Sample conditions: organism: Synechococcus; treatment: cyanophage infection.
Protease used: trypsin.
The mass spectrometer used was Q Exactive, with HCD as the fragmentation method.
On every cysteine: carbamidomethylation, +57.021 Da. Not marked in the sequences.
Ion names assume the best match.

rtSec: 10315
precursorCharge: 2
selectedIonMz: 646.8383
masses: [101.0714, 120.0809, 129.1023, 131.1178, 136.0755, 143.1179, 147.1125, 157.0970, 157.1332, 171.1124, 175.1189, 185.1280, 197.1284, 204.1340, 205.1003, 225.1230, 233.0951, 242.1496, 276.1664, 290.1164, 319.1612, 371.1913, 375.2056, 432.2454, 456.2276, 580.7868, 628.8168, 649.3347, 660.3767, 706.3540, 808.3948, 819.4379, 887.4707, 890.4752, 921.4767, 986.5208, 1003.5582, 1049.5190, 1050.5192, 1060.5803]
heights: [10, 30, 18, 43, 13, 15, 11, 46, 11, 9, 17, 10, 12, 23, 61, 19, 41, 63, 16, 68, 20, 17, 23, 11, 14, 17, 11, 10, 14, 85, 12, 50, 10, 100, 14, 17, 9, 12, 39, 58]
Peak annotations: {"y8": 890.4752, "y6": 706.3540, "b3": 290.1164, "internal GIA": 242.1496, "a2": 205.1003, "y10": 1060.5803, "y7": 819.4379, "b2": 233.0951, "y1": 175.1189, "y2": 276.1664, "internal GI-CO": 143.1179, "b5-H2O": 456.2276, "internal IA-CO": 157.1332, "internal IA": 185.1280, "y5": 649.3347, "internal GI": 171.1124, "y9": 1003.5582}
Peptide call: TMGIALGMIETR
Confidence in the match: 0.99
Competing matches: none in contention
PTMs: none
Chemical formula: C54H97N15O17S2
Share of listed intensity explained: 59%
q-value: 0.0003
Precursor neutral mass: 1291.662 Da
Termini: one end was not made by the enzyme